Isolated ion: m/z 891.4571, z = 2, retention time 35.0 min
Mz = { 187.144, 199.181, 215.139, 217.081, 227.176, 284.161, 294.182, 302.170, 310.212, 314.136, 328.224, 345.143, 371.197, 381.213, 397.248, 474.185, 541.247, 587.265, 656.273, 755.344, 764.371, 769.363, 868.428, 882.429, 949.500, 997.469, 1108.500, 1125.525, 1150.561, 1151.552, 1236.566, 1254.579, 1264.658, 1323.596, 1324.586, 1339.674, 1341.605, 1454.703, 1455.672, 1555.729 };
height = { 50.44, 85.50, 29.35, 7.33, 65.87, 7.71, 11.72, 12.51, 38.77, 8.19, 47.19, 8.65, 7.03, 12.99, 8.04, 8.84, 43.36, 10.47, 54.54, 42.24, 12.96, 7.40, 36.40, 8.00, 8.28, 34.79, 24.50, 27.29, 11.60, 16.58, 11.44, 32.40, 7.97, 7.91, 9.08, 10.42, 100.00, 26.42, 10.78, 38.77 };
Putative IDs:
1) LITLSEQELVDC[+57.0215]SFK, 99%
Molecular formula: C78H128N18O27S
Theoretical neutral mass: 1780.8917 Da
Precursor error: +4.5 ppm
Bond coverage: 12 of 14
Measured neutral mass: 1780.900 Da
Residues whose order the peaks leave open: F14-K15
Assigned peaks: 187.144 = IT-CO internal, 199.181 = a2, 215.139 = IT internal, 217.081 = SE internal, 227.176 = b2, 284.161 = TLS-H2O internal, 294.182 = y2, 302.170 = TLS internal, 310.212 = b3-H2O, 328.224 = b3, 345.143 = SEQ internal, 381.213 = y3, 474.185 = SEQE internal, 541.247 = y4, 656.273 = y5, 755.344 = y6, 769.363 = y13-H2O++, 868.428 = y7, 997.469 = y8, 1108.500 = y9-NH3, 1125.525 = y9, 1236.566 = y10-H2O, 1254.579 = y10, 1323.596 = y11-H2O, 1324.586 = y11-NH3, 1341.605 = y11, 1454.703 = y12, 1555.729 = y13

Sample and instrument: Recorded for this sample: organism: Plasmodium falciparum; strain: NF54; extract: streptavidin pull-down of biotinylated proteins; method: nanoLC-MS/MS Orbitrap Exploris 480 DDA positive mode. Proteins were cut into peptides with trypsin. Method used for fragmentation: HCD.